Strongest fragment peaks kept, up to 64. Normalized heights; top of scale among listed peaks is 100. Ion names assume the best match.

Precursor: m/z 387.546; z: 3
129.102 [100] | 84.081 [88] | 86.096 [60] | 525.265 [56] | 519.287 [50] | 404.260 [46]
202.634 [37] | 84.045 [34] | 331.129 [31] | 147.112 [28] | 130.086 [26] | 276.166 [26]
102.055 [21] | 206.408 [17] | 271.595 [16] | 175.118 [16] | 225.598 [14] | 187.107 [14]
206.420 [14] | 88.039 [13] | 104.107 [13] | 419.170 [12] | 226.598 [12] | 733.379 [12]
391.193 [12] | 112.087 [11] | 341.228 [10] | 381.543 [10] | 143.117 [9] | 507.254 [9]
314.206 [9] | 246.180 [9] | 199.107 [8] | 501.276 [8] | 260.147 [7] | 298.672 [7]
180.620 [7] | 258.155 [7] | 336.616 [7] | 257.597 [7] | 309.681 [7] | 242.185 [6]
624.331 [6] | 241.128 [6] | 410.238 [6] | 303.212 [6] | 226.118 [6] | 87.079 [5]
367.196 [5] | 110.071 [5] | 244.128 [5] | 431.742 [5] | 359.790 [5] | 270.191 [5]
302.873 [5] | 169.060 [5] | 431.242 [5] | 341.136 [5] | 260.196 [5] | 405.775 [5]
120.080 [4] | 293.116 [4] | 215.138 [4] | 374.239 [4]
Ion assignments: 147.112 -> y1, 303.212 -> y2, 404.260 -> y3, 202.634 -> y3++, 519.287 -> y4, 260.147 -> y4++, 309.681 -> y5++, 733.379 -> y6, 367.196 -> y6++, 431.242 -> y7++, 129.102 -> y1-H2O, 130.086 -> y1-NH3, 501.276 -> y4-H2O, 169.060 -> b2-H2O, 410.238 -> b4-H2O, 525.265 -> b5-H2O, 624.331 -> b6-H2O, 102.055 -> a1, 381.543 -> p-H2O+++, 84.045 -> immonium E-H2O, 84.081 -> immonium K-NH3, 86.096 -> immonium L/I, 88.039 -> immonium D, 112.087 -> immonium R-NH3, 431.742 -> y7++ M+1
Putative peptide: EGLKDVDTRK (confidence 0.99)
PTMs: none | Molecular formula: C48H85N15O18 | Theoretical neutral mass: 1159.6197 Da | Matched intensity: 64% | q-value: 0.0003

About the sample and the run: Derived from Mus musculus. Proteolysis was carried out with trypsin. Precursors were fragmented using HCD; instrument: Q Exactive.